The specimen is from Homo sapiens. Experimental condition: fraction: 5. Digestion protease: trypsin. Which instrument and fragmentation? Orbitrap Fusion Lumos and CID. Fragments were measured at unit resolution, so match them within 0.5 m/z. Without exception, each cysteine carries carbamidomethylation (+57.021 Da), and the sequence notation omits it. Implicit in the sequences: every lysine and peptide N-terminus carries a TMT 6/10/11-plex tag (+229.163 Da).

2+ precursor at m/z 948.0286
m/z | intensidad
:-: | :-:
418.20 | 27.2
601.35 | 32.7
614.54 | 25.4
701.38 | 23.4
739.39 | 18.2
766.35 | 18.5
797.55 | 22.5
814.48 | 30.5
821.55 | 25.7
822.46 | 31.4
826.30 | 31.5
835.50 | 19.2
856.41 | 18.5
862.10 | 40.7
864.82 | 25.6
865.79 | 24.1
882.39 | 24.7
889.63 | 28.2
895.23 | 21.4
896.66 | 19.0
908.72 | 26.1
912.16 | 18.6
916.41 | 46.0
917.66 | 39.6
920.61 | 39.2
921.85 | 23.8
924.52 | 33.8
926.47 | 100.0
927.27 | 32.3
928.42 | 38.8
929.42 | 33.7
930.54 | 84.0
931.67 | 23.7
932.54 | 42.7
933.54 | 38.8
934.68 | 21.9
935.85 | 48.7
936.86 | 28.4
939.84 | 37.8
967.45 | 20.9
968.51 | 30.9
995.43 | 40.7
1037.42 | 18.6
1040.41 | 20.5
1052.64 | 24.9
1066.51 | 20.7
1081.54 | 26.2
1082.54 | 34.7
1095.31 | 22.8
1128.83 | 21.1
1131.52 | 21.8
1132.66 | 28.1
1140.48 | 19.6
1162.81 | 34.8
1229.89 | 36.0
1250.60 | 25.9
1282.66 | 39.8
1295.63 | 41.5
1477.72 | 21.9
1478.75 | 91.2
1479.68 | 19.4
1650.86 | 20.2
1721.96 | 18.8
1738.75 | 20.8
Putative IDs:
1) STPVSILFGYPLSER	0.90
Error: +1.2 ppm | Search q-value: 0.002 | Order not shown by the fragments: S1-T2, P3-V4, P11-R15
Annotated peaks: y5 601.35; y7 821.55; y8 968.51; y9 1081.54; y13 1477.72; y13^2 739.39; b2 418.20; b4 614.54; b5 701.38; b6 814.48; b9 1131.52; prec-17^2 939.84